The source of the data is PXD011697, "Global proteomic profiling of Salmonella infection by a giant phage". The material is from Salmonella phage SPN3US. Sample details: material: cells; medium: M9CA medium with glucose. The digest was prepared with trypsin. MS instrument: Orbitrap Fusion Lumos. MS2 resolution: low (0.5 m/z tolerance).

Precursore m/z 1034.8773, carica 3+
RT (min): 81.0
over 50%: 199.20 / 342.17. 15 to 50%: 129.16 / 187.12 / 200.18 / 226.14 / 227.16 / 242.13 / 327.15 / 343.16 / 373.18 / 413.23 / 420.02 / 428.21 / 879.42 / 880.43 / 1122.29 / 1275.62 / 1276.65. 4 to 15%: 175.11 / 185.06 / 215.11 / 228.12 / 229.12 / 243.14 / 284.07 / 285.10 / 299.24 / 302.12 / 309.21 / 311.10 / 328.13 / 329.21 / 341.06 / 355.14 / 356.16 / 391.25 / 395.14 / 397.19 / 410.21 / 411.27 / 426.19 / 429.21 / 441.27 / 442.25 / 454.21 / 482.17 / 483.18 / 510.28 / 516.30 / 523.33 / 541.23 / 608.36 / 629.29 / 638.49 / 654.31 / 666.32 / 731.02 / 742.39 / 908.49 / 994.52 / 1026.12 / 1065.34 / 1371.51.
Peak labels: 175.11 -> y1+, 373.18 -> y3+, 187.12 -> y3++, 516.30 -> y4+, 629.29 -> y5+, 742.39 -> y6+, 879.42 -> y7+, 994.52 -> y8+, 1275.62 -> y11+, 638.49 -> y11++, 731.02 -> y13++, 908.49 -> y16++, 1122.29 -> y20++, 227.16 -> b2+, 342.17 -> b3+, 441.27 -> b4+, 355.14 -> y3-H2O+, 510.28 -> b5-H2O+, 199.20 -> a2+, 413.23 -> a4+, 880.43 -> y7+ M+1, 1276.65 -> y11+ M+1
Match: IIDVSGC[Carbamidomethyl]DPQTTLLEGKPLADHLLE[Methyl]PTR, 0.90
Mods: carbamidomethylation on C7 and methylation on E25
Formula: C135H224N36O45S
Mass error: +1.1 ppm
Intensity explained: 54%
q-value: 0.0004
Order not shown by the fragments: S5-D8, P9-T12, L13-E15, G16-K17, P18-A20, P26-T27